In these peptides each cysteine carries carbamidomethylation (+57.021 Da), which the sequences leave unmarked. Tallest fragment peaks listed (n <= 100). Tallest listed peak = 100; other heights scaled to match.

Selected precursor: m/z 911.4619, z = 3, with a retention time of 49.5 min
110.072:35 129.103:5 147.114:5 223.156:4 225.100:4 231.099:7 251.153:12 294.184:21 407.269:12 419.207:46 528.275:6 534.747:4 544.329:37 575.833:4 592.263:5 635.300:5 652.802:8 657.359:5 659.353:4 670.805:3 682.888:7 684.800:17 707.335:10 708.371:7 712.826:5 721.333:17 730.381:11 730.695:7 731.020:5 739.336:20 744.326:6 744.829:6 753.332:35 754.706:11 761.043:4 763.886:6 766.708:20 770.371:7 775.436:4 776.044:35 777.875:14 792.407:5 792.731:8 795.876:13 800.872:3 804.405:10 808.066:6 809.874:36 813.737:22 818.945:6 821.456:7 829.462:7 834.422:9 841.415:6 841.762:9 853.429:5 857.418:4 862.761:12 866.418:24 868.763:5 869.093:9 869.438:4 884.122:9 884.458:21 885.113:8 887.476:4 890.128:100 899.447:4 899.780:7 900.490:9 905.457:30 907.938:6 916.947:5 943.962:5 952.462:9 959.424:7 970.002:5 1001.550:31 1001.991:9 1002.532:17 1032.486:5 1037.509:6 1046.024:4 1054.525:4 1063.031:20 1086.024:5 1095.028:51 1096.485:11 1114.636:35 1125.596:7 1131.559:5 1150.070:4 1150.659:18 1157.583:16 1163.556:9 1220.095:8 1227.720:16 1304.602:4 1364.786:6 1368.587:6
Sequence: RFDHM[+15.9949]QQHSGQHLITAVADHLFK - 99%
Monoisotopic mass: 2731.3401 Da; Error: +8.7 ppm; Cleavages seen: 16 of 22; Protein: Alanyl-tRNA editing protein Aarsd1 (AARSD1, Q9BTE6); Organism: Homo sapiens; Precursor neutral mass: 2731.364 Da; Residues whose order the peaks leave open: R1-D3, H4-Q7, G10-Q11
Fragment assignments:
mz,ion
110.072,immonium H
129.103,y1-H2O
147.114,y1
223.156,HL-CO internal
225.100,HS internal
251.153,HL internal
294.184,y2
407.269,y3
419.207,b3
544.329,y4
592.263,b9²⁺
659.353,y5
682.888,y12²⁺
684.800,b11²⁺
744.326,b12-H2O²⁺
744.829,b12-NH3²⁺
753.332,b12²⁺
775.436,y14²⁺
800.872,b13-H2O²⁺
809.874,b13²⁺
818.945,y15²⁺
829.462,y7
857.418,b14-H2O²⁺
866.418,b14²⁺
887.476,y16²⁺
890.128,p-CH4SO³⁺
900.490,y8
905.457,p-H2O³⁺
907.938,b15-H2O²⁺
916.947,b15²⁺
952.462,b16²⁺
959.424,b7
1001.550,y9
1001.991,b17²⁺
1032.486,b8-CH4SO
1037.509,b18²⁺
1086.024,b19-H2O²⁺
1095.028,b19²⁺
1096.485,b8
1114.636,y10
1125.596,y20-CH4SO²⁺
1157.583,y20²⁺
1163.556,b20²⁺
1220.095,b21²⁺
1227.720,y11
1304.602,b11-CH4SO
1364.786,y12
1368.587,b11

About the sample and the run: The sample was obtained from Homo sapiens. Proteolysis was carried out with trypsin. The data were collected using HCD fragmentation.